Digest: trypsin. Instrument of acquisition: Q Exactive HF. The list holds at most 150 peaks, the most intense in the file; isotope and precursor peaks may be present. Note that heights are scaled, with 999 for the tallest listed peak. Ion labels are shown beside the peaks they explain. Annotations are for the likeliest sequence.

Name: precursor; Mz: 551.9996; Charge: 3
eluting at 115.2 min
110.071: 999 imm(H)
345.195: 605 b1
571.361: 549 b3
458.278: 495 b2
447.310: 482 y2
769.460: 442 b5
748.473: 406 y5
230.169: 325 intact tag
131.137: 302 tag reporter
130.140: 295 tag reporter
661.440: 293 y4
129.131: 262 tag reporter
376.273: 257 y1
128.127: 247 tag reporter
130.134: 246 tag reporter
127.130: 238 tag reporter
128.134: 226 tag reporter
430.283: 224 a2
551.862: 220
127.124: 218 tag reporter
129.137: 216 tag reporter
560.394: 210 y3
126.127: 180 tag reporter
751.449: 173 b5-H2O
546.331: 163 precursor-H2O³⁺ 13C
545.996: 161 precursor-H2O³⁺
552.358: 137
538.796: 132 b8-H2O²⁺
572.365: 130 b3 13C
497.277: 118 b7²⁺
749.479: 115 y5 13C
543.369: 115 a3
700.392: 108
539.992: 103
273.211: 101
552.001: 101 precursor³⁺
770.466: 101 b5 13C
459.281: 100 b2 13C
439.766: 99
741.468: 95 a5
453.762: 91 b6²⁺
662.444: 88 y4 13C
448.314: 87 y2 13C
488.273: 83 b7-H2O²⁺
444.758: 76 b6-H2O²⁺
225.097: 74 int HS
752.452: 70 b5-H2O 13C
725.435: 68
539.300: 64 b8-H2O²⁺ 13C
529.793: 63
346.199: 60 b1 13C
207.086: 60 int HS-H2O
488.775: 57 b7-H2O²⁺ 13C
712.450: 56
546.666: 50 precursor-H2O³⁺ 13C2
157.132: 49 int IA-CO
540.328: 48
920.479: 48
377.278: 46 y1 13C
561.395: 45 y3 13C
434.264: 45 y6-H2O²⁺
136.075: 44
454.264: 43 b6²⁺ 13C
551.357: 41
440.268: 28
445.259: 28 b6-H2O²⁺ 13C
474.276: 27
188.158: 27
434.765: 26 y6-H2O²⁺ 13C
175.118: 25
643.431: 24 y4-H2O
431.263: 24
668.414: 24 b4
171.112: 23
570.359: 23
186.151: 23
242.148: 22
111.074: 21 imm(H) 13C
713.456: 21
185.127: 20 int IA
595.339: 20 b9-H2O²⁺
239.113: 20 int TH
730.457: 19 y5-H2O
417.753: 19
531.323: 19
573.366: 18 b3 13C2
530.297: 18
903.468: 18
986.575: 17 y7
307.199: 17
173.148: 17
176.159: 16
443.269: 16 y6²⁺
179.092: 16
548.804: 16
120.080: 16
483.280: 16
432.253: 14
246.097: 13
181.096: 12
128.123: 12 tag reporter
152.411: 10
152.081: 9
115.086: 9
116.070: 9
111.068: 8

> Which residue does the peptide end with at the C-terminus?
It is lysine (K).

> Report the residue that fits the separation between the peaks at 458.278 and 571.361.
Observed difference: 113.083. Matching residue: leucine or isoleucine (L/I). Residue mass: 113.084.

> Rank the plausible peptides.
(tmt)-DLLPTHSTIAK(tmt)
Posterior probability: 99%

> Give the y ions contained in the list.
y1, y2, y3, y4, y5, y6 and y7.

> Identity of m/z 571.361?
m/z 571.361 is b3: the first 3 residues (DLL), charge 1+.